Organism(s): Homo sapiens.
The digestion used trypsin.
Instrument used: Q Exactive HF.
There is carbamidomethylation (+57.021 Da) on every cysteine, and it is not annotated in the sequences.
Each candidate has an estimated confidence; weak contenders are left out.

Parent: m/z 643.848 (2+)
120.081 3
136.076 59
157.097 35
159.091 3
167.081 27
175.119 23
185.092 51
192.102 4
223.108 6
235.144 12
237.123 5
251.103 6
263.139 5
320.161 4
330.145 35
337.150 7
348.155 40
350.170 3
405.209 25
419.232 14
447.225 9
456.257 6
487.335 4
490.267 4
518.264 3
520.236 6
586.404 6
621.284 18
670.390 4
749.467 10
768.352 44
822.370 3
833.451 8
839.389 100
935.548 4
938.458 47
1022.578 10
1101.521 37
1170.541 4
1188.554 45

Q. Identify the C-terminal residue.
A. Arginine, symbol R.

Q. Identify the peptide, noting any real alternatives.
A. YTSWYVALKR
Probability correct: 99%

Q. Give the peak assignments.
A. 175.119 -> y1; 487.335 -> y4; 586.404 -> y5; 749.467 -> y6; 935.548 -> y7; 1022.578 -> y8; 237.123 -> a2; 136.076 -> Y immonium; 159.091 -> W immonium

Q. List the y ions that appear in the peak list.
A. y1, y4, y5, y6, y7 and y8.

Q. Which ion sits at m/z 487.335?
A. The signal at m/z 487.335 is annotated y4: the last 4 residues (ALKR), charge 1+.

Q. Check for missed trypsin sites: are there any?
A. After K9; 1 in total.